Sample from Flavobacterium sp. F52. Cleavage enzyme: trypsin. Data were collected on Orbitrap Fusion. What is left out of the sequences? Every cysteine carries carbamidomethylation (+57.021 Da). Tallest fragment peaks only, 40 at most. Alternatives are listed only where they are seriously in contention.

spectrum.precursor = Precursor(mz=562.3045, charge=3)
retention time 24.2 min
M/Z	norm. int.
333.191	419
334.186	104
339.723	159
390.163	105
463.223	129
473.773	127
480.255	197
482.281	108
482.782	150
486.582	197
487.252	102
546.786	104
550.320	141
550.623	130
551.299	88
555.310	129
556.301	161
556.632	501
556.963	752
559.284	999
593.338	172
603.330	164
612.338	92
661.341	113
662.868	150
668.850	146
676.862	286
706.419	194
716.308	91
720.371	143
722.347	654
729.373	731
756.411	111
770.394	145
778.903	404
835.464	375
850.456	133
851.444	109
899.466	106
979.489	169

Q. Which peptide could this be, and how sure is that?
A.
* KVHDLLEKYPEWK 99%

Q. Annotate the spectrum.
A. 333.191 -> y2 | 390.163 -> internal YPE | 463.223 -> b4-NH3 | 473.773 -> b8-NH3(2+) | 480.255 -> b4 | 482.281 -> b8(2+) | 486.582 -> y11(3+) | 546.786 -> y8(2+) | 556.301 -> precursor-H2O(3+) | 556.632 -> precursor-NH3(3+) | 556.963 -> precursor-NH3(3+) isotope | 559.284 -> y4 | 593.338 -> b5 | 603.330 -> y9(2+) | 612.338 -> b10(2+) | 676.862 -> b11(2+) | 706.419 -> b6 | 720.371 -> y11-H2O(2+) | 722.347 -> y5 | 729.373 -> y11(2+) | 770.394 -> y12-NH3(2+) | 778.903 -> y12(2+) | 835.464 -> b7 | 979.489 -> y7